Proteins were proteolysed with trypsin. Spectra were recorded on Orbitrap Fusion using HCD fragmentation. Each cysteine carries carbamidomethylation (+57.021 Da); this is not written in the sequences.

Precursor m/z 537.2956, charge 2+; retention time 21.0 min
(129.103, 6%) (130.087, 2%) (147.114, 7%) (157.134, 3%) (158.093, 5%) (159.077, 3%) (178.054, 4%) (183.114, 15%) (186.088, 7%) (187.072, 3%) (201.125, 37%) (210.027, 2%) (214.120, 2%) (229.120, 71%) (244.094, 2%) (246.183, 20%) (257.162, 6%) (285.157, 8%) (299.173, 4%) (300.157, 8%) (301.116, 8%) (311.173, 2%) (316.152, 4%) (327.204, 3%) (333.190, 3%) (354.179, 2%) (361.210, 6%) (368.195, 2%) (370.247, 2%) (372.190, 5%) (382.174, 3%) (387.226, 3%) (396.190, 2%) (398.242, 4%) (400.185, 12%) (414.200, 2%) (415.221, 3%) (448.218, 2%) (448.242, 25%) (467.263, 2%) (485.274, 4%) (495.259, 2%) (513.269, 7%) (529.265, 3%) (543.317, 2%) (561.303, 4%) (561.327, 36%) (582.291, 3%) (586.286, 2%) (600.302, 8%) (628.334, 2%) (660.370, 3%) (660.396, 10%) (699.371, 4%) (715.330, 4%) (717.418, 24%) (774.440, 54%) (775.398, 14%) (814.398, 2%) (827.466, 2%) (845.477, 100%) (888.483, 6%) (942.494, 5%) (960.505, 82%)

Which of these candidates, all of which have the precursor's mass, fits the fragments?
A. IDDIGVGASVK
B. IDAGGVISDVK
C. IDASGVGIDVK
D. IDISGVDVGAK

B, that is, IDAGGVISDVK. b and y ions with a match: 5 for A, 14 for B, 9 for C and 4 for D.

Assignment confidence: confident, 99%
Peak assignments:
845.48 → y9
960.51 → y10
229.12 → b2
774.44 → y8
201.13 → a2
561.33 → y5
448.24 → y4
717.42 → y7
246.18 → y2
660.40 → y6
285.16 → int. AGGV
300.16 → b3
301.12 → int. DAGG
513.27 → b6
147.11 → y1
186.09 → int. AGG
361.21 → y3
129.10 → y1-H2O
942.49 → y10-H2O
316.15 → int. ISD
485.27 → a6
415.22 → int. VISD
159.08 → int. DA-CO
187.07 → int. DA
327.20 → int. GGVI
414.20 → b5
214.12 → int. GGV
495.26 → b6-H2O
396.19 → b5-H2O
827.47 → y9-H2O
244.09 → int. DAG
130.09 → y1-NH3
543.32 → y5-H2O